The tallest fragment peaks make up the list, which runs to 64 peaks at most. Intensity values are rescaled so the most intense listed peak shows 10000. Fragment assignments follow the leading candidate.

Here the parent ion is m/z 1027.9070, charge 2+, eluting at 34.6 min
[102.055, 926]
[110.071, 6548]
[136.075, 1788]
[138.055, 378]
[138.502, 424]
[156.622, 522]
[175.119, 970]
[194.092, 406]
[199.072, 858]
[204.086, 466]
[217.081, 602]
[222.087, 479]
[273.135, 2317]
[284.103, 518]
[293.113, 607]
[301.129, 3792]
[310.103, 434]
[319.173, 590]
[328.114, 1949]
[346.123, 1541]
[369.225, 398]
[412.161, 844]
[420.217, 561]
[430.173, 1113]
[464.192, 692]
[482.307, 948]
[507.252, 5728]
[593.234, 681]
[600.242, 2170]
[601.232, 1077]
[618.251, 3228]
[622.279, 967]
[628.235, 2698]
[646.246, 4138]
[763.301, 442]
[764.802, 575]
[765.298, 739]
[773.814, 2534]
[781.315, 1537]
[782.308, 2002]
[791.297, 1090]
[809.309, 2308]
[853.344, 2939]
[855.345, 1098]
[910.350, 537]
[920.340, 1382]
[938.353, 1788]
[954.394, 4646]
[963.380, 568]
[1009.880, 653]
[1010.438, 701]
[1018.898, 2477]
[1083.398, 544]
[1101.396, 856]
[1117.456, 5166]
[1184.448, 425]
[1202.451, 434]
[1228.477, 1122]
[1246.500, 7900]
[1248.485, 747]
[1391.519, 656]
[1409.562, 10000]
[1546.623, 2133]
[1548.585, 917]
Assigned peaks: y12 at 1409.562, y11 at 1246.500, imm(H) at 110.071, y5 at 507.252, y10 at 1117.456, y9 at 954.394, b5 at 646.246, internal YH at 301.129, a5 at 618.251, y8 at 853.344, b5-H2O at 628.235, y13++ at 773.814, precursor-H2O++ at 1018.898, internal YH-CO at 273.135, b6 at 809.309, y13 at 1546.623, y7 at 782.308, b3-H2O at 328.114, imm(Y) at 136.075, b7 at 938.353, b3 at 346.123, a6 at 781.315, b7-H2O at 920.340, internal EYH at 430.173, y14++ at 855.345, b6-H2O at 791.297, y1 at 175.119, y6 at 622.279, a1 at 102.055, b2-H2O at 199.072, internal EYH-H2O at 412.161, y13-H2O++ 13C at 765.298, internal YHY at 464.192, internal EYHY at 593.234, internal EY at 293.113, b2 at 217.081, y3 at 319.173, y13-H2O++ at 764.802, y16++ at 963.380, y4 at 420.217, b8-H2O at 1083.398, a7 at 910.350, b9 at 1202.451, b9-H2O at 1184.448
Match: ESEYHYEYTAC(+57.02)DSTGSR
Chance of being right: 0.99
PTMs: carbamidomethylation on C11 | Calculated mass: 2053.7960 Da | Mass error: +1.7 ppm | Share of listed intensity explained: 87% | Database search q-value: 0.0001 | Protein match: Endosome/lysosome-associated apoptosis and autophagy regulator 1 (ELAPOR1, Q6UXG2) | Location: 51-67 | Species: Homo sapiens | Residues whose order the peaks leave open: G15-S16

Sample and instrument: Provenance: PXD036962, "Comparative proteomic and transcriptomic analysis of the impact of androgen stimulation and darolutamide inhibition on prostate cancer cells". The biological source of the sample is Homo sapiens. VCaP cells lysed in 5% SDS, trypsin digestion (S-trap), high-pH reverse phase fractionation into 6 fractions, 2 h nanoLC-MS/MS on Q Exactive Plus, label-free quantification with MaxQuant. Sample conditions: strain: VCaP; material: prostate cancer cell line. Proteins were proteolysed with trypsin. Data were collected with HCD fragmentation on Q Exactive Plus.